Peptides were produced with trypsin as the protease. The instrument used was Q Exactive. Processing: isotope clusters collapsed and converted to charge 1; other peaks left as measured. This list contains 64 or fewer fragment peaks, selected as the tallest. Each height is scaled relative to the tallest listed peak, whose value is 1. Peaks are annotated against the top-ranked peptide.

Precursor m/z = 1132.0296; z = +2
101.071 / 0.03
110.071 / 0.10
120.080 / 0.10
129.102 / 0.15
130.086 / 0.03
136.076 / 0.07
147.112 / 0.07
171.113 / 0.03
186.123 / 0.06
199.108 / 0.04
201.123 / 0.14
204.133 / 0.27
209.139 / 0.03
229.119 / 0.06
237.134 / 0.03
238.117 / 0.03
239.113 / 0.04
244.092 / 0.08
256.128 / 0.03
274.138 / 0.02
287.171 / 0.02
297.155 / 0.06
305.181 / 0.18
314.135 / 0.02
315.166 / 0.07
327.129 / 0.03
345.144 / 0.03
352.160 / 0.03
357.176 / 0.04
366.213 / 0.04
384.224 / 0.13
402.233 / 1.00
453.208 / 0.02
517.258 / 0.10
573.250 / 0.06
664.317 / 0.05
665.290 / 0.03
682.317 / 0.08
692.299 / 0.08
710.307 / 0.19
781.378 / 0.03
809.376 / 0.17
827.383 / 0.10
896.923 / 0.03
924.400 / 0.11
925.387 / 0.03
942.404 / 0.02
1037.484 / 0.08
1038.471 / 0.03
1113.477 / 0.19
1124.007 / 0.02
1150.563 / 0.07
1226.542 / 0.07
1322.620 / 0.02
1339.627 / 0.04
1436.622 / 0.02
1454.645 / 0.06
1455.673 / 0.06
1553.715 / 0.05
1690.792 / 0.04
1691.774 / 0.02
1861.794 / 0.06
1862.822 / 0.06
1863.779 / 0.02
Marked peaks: 147.112 -> y1 | 204.133 -> y2 | 305.181 -> y3 | 402.233 -> y4 | 517.258 -> y5 | 664.317 -> y6 | 827.383 -> y7 | 942.404 -> y8 | 1113.477 -> y10 | 1226.542 -> y11 | 1339.627 -> y12 | 1454.645 -> y13 | 1553.715 -> y14 | 1690.792 -> y15 | 229.119 -> b2 | 357.176 -> b3 | 573.250 -> b5 | 710.307 -> b6 | 809.376 -> b7 | 924.400 -> b8 | 1037.484 -> b9 | 1150.563 -> b10 | 1861.794 -> b16 | 129.102 -> y1-H2O | 130.086 -> y1-NH3 | 186.123 -> y2-H2O | 287.171 -> y3-H2O | 384.224 -> y4-H2O | 925.387 -> y8-NH3 | 1322.620 -> y12-NH3 | 692.299 -> b6-H2O | 201.123 -> a2 | 781.378 -> a7 | 171.113 -> internal LG | 199.108 -> internal PT | 209.139 -> internal HV-CO | 237.134 -> internal HV | 238.117 -> internal PTG-H2O | 239.113 -> internal TH | 244.092 -> internal QD | 256.128 -> internal PTG | 314.135 -> internal DPT | 352.160 -> internal HVD | 453.208 -> internal DTHV | 101.071 -> immonium Q | 110.071 -> immonium H | 120.080 -> immonium F | 136.076 -> immonium Y
Proposed sequence: DIQDTHVDLLGNDYFDPTGK
How sure: confident, 99%
Theoretical neutral mass: 2262.0441 Da; Explained intensity: 88%